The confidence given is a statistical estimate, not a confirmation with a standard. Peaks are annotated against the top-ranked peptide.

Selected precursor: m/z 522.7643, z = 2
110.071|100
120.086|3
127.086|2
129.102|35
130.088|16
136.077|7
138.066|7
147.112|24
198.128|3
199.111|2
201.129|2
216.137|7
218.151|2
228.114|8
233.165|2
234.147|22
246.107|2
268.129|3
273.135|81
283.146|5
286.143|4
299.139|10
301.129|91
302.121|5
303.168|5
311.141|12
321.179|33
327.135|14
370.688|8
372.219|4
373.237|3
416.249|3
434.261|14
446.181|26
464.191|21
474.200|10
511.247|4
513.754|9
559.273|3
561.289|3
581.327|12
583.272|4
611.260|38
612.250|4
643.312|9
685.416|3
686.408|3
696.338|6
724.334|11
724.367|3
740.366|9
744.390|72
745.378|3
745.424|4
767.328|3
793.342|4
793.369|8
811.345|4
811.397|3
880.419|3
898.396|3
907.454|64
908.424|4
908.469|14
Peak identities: y1 +K (147.112), y2 +S (234.147), y3 +S (321.179), y4 +I (434.261), y5 +F (581.327), y6 +Y (744.390), y7 +Y (907.454), b2 +HY (301.129), b3 +Y (464.191), b4 +F (611.260), b5 +I (724.334), b7 +SS (898.396), y1-H2O (129.102), y1-NH3 (130.088), y2-H2O (216.137), y3-H2O (303.168), y4-H2O (416.249), b3-H2O (446.181), b6-H2O (793.369), a2 (273.135), precursor-H2O^2 (513.754), YY-CO internal (299.139), YY internal (327.135), YYF internal (474.200), Imm-H (110.071), Imm-Y (136.077)
Candidate peptides: {"HYYFISSK": "near certain"}
Modified residues: none
Formula: C51H69N11O13
Matched intensity: 80%
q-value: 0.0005

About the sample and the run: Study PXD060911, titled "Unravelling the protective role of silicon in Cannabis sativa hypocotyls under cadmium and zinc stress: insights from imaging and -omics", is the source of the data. Sampled organism(s): Cannabis sativa. Sample conditions: material: hypocotyl; treatment: cadmium + silicon. Peptides were produced with trypsin as the protease. Peptides were fragmented with CID and the spectra were recorded on TripleTOF 6600.